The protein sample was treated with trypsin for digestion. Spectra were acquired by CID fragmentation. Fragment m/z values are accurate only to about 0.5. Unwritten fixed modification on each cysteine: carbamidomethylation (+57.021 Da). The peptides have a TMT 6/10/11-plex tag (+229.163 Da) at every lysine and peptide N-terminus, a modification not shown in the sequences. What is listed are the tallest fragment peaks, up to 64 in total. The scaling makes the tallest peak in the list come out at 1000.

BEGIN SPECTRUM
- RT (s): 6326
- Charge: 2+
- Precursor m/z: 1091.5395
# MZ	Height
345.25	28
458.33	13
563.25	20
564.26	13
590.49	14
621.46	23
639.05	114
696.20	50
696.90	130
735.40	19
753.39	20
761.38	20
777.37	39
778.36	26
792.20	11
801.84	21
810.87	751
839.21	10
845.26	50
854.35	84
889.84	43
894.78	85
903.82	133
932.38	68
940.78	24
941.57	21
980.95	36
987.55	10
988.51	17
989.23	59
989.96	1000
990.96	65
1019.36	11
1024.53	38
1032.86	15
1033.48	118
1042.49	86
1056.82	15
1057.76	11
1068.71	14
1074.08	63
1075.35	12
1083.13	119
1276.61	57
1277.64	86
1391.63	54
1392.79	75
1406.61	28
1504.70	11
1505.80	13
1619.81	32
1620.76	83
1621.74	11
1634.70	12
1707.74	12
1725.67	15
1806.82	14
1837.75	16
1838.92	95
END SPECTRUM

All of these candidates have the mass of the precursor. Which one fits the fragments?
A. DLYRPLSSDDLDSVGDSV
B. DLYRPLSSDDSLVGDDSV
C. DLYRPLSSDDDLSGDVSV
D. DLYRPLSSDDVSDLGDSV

DLYRPLSSDDLDSVGDSV, choice A. Ion matches (b and y): 20 for A, 13 for B, 17 for C and 14 for D.

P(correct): 99%
Peak labels:
b16²⁺	989.96
b12²⁺	810.87
b14²⁺	903.82
b17²⁺	1033.48
b9²⁺	639.05
b9	1276.61
b10	1391.63
b4	777.37
b12	1619.81
b1	345.25
b3	621.46
y6	563.25
b11	1504.70